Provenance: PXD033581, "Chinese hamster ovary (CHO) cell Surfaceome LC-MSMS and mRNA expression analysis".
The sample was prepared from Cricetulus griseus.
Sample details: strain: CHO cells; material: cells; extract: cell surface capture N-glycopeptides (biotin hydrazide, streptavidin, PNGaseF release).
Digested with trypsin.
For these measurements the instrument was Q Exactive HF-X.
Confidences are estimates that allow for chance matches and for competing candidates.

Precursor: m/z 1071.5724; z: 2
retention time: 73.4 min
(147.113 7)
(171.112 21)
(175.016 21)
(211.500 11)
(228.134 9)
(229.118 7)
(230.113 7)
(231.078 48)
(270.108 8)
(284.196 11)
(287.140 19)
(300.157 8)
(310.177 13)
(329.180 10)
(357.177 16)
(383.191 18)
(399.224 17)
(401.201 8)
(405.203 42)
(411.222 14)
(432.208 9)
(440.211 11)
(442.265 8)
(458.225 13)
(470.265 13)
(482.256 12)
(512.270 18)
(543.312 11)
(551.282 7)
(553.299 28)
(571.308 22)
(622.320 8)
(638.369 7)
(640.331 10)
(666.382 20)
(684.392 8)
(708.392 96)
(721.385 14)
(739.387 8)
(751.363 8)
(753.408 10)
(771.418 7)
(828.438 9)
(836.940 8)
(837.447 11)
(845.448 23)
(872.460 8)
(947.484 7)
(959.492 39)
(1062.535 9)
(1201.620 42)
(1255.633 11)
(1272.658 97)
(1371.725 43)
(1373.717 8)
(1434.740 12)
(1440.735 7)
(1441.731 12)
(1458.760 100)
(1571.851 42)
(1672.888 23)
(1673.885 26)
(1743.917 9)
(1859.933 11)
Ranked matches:
1. GILN[Deamidated]ATLSVAEINHPVTTYK (confident)
Modified residues: deamidation on N4
Theoretical neutral mass: 2141.1368 Da
Mass error: -3.1 ppm
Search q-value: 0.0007
Order taken from the database: G1-I2, E11-I12, P15-V16
Fragment assignments: y13 (1458.760); y11 (1272.658); y6 (708.392); y12 (1371.725); y14 (1571.851); y10 (1201.620); y8 (959.492); b6-H2O (553.299); y15 M+1 (1673.885); y15 (1672.888); y7 (845.448); b6 (571.308); b2 (171.112); b7-H2O (666.382); y4 (512.270); b4 (399.224); internal EIN (357.177); y3 (411.222); b5 (470.265); y2 (310.177); b14 (1434.740); y13-NH3 (1441.731); y11-NH3 (1255.633); y15²⁺ M+1 (837.447); b3 (284.196); a6 (543.312); b8-H2O (753.408); y16 (1743.917); internal IN (228.134); internal LN[Deamidated]A (300.157); internal LN[Deamidated]AT (401.201); y16²⁺ (872.460); b7 (684.392); a5 (442.265); y15²⁺ (836.940); y13-H2O (1440.735); internal LN[Deamidated] (229.118); b8 (771.418); y1 (147.113)